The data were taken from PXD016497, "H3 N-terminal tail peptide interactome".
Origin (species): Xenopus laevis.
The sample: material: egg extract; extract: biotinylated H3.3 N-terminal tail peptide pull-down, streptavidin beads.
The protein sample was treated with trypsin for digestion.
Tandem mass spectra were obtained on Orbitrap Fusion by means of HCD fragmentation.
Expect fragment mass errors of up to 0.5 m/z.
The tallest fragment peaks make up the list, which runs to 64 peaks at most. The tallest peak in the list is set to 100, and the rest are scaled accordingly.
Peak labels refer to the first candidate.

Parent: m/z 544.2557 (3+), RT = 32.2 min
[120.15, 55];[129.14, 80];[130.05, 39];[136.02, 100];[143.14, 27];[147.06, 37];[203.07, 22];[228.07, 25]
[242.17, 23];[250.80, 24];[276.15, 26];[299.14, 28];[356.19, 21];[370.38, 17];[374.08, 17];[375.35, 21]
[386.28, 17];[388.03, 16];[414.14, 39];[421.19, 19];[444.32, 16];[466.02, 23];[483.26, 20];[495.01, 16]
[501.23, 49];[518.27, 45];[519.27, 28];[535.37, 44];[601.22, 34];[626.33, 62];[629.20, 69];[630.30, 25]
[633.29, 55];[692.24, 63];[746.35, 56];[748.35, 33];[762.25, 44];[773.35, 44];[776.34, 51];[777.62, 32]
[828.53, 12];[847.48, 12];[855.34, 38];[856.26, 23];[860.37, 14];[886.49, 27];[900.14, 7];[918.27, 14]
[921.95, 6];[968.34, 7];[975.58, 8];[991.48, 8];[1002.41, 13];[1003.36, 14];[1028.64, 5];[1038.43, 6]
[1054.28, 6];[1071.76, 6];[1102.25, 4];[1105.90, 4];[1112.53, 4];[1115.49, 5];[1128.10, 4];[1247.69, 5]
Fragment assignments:
120.15,imm(F)
129.14,a1 or y1-18
136.02,imm(Y)
147.06,y1
276.15,y2
414.14,b3
483.26,b4-18
501.23,b4
629.20,b5
630.30,b5 isotope
692.24,y6
776.34,b6
855.34,y7
856.26,y7 isotope
1002.41,y8
1112.53,y9-18
Best match: REQSQFYGDLMEK (high, 99%)
Mods: none; Chemical formula: C70H107N19O24S; Intensity explained: 40%; Bond coverage: 7 of 12; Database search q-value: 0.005